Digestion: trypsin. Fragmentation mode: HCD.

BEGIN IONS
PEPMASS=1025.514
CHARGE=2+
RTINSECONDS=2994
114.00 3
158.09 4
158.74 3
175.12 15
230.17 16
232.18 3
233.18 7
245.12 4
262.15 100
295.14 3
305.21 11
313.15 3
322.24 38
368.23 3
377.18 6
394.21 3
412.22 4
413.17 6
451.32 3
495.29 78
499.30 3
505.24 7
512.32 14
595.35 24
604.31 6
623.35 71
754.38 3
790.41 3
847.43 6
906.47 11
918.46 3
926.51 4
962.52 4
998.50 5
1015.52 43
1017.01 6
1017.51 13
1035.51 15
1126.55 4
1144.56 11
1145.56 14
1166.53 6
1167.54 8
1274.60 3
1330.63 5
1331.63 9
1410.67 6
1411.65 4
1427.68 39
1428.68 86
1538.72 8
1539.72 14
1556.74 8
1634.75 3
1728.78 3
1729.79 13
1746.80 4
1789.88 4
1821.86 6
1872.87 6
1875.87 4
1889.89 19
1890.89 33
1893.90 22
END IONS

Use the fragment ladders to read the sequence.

Neutral mass 2049.013 Da (precursor m/z 1025.514, 2+).

The y-ion series, read from the C-terminus, with a start of 19.018 (water plus a proton):
y1 175.12: +156.10 = R
y2 262.15: +87.03 = S
y3 377.18: +115.03 = D
y4 505.24: +128.06 = Q
y5 604.31: +99.07 = V
y7 790.41: +186.10 = a gap that may be S + V (this step gives no order)
y8 847.43: +57.02 = G
y9 918.46: +71.03 = A
y10 1015.52: +97.06 = P
y11 1144.56: +129.04 = E
y 1330.63: +186.07 = a gap that may be W, or A + D, or E + G (this step gives no order)
y 1427.68: +97.05 = P
MH+ exceeds the last y ion by 622.34, corresponding to an unresolved gap

b-ion ladder, read starting at the N-terminus, from a single proton (1.007):
b1 495.29: +494.28 = W(+3.99) with the terminal +304.21
b2 623.35: +128.06 = Q
b 906.47: +283.12 = a gap that may be P + W (this step gives no order)
b 1035.51: +129.04 = E

So far the sequence reads (tmtpro)-W(kyn)QP<gap 186.07>EPAG<gap 186.10>VQDSR, with masses in place of the unread parts.

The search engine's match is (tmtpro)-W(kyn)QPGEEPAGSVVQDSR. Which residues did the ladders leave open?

186.07: GE, 186.064 by calculation
186.10: SV, 186.100 by calculation
Calculated mass 2049.009 Da; observed 2049.013 Da.

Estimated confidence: 90%
Assigned peaks:
ion	m/z
y1	175.12
y2	262.15
y3	377.18
y4	505.24
y5	604.31
y7	790.41
y8	847.43
y9	918.46
y10	1015.52
y11	1144.56
y13	1330.63
y14	1427.68
b1	495.29
b2	623.35
b5	906.47
b6	1035.51
y1-NH3	158.09
y2-NH3	245.12
y11-H2O	1126.55
y15-NH3	1538.72
a2	595.35
p-NH3++	1017.01
internal PAGS	313.15
internal PAGSV	412.22
internal PGEE	413.17
whole tag	305.21
p-NH3++ iso1	1017.51
y11 iso1	1145.56
y15-NH3 iso1	1539.72